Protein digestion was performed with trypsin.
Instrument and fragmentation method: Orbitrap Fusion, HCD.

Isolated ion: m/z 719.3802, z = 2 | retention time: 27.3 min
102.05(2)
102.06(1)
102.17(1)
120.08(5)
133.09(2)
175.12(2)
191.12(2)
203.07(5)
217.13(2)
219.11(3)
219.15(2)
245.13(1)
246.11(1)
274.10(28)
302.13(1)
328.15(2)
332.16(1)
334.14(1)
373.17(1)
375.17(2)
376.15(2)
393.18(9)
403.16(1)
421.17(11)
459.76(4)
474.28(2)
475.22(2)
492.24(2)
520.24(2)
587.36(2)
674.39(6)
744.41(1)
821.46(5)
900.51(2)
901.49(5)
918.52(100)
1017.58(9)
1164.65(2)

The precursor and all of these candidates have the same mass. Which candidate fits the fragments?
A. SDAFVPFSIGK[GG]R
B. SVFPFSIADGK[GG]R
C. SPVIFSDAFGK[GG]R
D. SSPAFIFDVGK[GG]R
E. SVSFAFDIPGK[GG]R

A = SDAFVPFSIGK[GG]R.

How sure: very high, 99%
Assignments: y7+ 918.52, b3+ 274.10, b4+ 421.17, a4+ 393.18, y8+ 1017.58, y5+ 674.39, imm F 120.08, b2+ 203.07, y7-NH3+ 901.49, y6+ 821.46, y7++ 459.76, int. AF 219.11, y3+ 474.28, a5+ 492.24, y1+ 175.12, b5+ 520.24, y4+ 587.36, int. AF-CO 191.12, y7-H2O+ 900.51, y9+ 1164.65, int. PF-CO 217.13, int. PFSIGK[GG] 744.41, int. PF 245.13, a3+ 246.11, int. DAF 334.14, int. PFS 332.16